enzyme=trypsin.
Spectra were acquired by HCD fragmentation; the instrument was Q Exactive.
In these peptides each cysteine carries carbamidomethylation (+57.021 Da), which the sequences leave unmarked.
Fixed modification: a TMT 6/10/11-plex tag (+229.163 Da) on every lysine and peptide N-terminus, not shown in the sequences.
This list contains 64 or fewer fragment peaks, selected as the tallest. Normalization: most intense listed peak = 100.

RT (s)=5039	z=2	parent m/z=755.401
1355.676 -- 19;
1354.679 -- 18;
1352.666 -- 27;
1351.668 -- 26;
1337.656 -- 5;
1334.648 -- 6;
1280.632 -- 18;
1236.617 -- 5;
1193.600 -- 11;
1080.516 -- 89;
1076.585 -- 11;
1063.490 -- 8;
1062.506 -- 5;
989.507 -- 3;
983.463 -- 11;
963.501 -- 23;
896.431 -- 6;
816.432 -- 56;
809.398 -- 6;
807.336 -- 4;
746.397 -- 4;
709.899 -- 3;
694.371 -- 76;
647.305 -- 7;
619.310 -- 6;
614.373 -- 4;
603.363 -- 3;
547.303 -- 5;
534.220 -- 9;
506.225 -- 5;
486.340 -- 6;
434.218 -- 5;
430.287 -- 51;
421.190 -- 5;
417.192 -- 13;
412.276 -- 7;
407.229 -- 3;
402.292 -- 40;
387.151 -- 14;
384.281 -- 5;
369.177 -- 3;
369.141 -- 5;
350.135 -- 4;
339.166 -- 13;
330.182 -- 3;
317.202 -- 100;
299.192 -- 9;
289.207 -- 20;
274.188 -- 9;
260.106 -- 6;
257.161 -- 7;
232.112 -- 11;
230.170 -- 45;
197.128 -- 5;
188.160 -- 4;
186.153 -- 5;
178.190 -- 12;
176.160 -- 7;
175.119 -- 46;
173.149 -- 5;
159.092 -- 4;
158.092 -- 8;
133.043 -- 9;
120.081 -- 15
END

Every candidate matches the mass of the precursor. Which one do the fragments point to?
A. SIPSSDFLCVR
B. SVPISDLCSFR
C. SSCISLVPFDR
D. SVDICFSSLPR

Answer A: SIPSSDFLCVR. The number of matched b and y ions is 17 for A, 3 for B, 3 for C and 3 for D.

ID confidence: 99%
Identified fragments: 175.119 = y1 +R, 274.188 = y2 +V, 434.218 = y3 +C, 547.303 = y4 +L, 694.371 = y5 +F, 809.398 = y6 +D, 896.431 = y7 +S, 983.463 = y8 +S, 1080.516 = y9 +P, 1193.600 = y10 +I, 317.202 = b1 +S, 430.287 = b2 +I, 614.373 = b4 +PS, 816.432 = b6 +SD, 963.501 = b7 +F, 1076.585 = b8 +L, 1236.617 = b9 +C, 158.092 = y1-NH3, 257.161 = y2-NH3, 417.192 = y3-NH3, 1062.506 = y9-H2O, 1063.490 = y9-NH3, 412.276 = b2-H2O, 289.207 = a1, 402.292 = a2, 746.397 = precursor-H2O 2+, 232.112 = internal-CV-CO, 260.106 = internal-CV, 350.135 = internal-SDF, 387.151 = internal-PSSD, 421.190 = internal-FLC, 534.220 = internal-PSSDF, 647.305 = internal-PSSDFL, 120.081 = immonium F, 133.043 = immonium C(cam), 230.170 = cleaved tag